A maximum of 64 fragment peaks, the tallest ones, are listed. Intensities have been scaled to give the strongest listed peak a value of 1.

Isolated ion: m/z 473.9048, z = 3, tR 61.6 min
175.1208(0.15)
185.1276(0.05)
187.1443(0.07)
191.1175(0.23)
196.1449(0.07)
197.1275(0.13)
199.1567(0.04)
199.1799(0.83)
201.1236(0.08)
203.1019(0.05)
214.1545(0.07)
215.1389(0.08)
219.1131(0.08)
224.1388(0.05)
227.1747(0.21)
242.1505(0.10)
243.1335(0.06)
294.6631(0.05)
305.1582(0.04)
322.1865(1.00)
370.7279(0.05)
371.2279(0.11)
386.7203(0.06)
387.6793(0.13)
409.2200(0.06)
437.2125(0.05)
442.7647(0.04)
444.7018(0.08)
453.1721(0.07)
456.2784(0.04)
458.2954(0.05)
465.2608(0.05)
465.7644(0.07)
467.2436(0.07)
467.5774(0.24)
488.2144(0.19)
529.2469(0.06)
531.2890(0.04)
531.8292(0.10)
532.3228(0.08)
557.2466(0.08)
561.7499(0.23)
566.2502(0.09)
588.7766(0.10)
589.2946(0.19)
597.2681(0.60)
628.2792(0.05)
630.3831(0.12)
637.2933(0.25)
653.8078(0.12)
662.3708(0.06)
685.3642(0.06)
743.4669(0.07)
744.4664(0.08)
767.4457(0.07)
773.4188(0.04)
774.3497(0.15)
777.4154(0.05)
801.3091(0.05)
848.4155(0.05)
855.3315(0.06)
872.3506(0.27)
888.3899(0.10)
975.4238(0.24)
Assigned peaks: {"175.1208": "y1 +R", "322.1865": "y2 +F", "437.2125": "y3 +D", "219.1131": "y3^2", "566.2502": "y4 +E", "637.2933": "y5 +A", "774.3497": "y6 +H", "387.6793": "y6^2", "888.3899": "y7 +N", "444.7018": "y7^2", "975.4238": "y8 +S", "488.2144": "y8^2", "561.7499": "y9^2 +F", "597.2681": "y10^2 +A", "653.8078": "y11^2 +I", "227.1747": "b2 +II", "305.1582": "y2-17", "199.1799": "a2", "185.1276": "internal IA", "453.1721": "internal HAED"}
Candidate: IIAFSNHAEDFR
Confidence: firm, 99%
Modified residues: none; Formula: C64H94N18O19; Calculated monoisotopic mass: 1418.6943 Da; Explained intensity: 56%; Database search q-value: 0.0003; Observed mass: 1418.693 Da; Termini: one end was not made by the enzyme

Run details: The sample was prepared from Cricetulus griseus. The sample: strain: CHO-K1 (monoclonal antibody producing); material: cells; medium: SFM-II; treatment: temperature shift to 31 °C. The peptides result from digestion with trypsin. These are HCD spectra acquired on Orbitrap Eclipse.